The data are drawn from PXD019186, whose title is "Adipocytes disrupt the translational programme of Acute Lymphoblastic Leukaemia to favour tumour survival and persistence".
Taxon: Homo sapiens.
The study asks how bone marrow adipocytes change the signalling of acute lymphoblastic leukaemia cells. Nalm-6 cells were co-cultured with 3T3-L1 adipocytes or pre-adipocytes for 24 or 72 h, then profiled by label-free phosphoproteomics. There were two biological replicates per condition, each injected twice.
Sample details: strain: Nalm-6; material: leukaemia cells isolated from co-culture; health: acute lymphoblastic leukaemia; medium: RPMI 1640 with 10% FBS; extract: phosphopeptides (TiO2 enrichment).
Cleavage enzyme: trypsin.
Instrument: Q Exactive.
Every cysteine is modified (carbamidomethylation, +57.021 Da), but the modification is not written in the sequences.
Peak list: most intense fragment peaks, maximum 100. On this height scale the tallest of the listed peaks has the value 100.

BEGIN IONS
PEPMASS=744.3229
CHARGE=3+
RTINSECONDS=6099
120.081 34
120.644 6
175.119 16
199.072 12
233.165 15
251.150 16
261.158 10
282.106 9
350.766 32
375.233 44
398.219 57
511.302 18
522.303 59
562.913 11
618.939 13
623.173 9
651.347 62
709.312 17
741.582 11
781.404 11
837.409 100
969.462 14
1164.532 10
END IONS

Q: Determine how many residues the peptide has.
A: Residue count: 18.

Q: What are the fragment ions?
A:
m/z 837.409: y7
m/z 651.347: y5
m/z 522.303: y4
m/z 398.219: b3
m/z 375.233: y3
m/z 120.081: imm. F
m/z 511.302: b4
m/z 175.119: y1
m/z 251.150: internal IH
m/z 233.165: a2
m/z 969.462: b8
m/z 261.158: b2

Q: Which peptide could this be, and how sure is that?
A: FIHLLDDDES(+79.97)EGEEFTVR - 99%